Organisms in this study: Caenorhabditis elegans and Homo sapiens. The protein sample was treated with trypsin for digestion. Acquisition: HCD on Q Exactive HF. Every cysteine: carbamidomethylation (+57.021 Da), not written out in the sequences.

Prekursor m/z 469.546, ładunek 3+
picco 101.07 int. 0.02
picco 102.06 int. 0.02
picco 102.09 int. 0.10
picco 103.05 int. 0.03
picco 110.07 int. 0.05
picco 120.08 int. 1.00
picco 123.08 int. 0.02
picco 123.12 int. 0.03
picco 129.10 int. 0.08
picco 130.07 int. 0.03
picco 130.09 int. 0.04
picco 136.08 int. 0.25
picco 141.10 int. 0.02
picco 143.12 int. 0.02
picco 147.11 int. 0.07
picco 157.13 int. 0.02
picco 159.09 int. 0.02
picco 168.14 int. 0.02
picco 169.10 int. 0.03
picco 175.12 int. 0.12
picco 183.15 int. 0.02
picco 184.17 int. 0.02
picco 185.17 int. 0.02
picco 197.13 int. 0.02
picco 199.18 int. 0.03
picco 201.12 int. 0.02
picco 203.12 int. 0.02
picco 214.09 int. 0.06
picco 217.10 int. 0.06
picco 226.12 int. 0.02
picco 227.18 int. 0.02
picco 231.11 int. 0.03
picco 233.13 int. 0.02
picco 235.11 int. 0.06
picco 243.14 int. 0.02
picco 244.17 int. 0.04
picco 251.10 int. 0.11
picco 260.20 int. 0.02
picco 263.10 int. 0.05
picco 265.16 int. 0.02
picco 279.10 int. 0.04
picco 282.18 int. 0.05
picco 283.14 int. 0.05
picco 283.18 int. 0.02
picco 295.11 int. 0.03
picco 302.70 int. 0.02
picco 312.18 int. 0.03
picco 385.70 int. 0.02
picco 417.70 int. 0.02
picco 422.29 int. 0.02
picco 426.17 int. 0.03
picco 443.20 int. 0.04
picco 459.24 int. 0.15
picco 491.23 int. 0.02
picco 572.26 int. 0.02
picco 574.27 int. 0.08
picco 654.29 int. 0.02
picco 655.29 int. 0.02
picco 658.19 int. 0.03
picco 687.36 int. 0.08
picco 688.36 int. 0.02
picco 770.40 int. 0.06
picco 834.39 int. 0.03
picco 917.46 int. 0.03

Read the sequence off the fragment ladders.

The 3+ precursor at m/z 469.546 corresponds to a neutral mass of 1405.616 Da.

Beginning at water plus a proton (19.018), read the y ions from the C-terminus:
y1 175.12: +156.10 = R
y2 312.18: +137.06 = H
y3 459.24: +147.06 = F
y4 574.27: +115.03 = D
y5 687.36: +113.09 = L/I
y6 834.39: +147.03 = M(+15.99)
Taking the last y ion from MH+ leaves 572.23 = a stretch of undetermined residues

The b-ion series, read from the N-terminus, with a start of 1.007 (one proton):
b2 263.10: +262.09 = a gap that could be D + F, or M + M
b3 426.17: +163.07 = Y

b 426.17 plus y 834.39 differs from the neutral mass plus two protons by 147.07 = F

These singly charged ions give only part of the sequence: {262.09}YFM(+15.99)LDFHR. Leu and Ile weigh the same, so both are written L.

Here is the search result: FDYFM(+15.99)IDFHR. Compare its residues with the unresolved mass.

262.09 = FD (calculated 262.095)
Its calculated mass is 1405.613 Da, and the precursor gives 1405.616.

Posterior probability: 0.99
Fragment matches: immonium H at 110.07, immonium F at 120.08, immonium Y at 136.08, y1+ at 175.12, a2+ at 235.11, internal-DY-CO at 251.10, b2+ at 263.10, internal-DY at 279.10, internal-FM(+15.99) at 295.11, y2+ at 312.18, y6-CH4SO++ at 385.70, y6++ at 417.70, b3+ at 426.17, y3+ at 459.24, y7++ at 491.23, y4+ at 574.27, y5+ at 687.36, y6-CH4SO+ at 770.40, y6+ at 834.39, y7-CH4SO+ at 917.46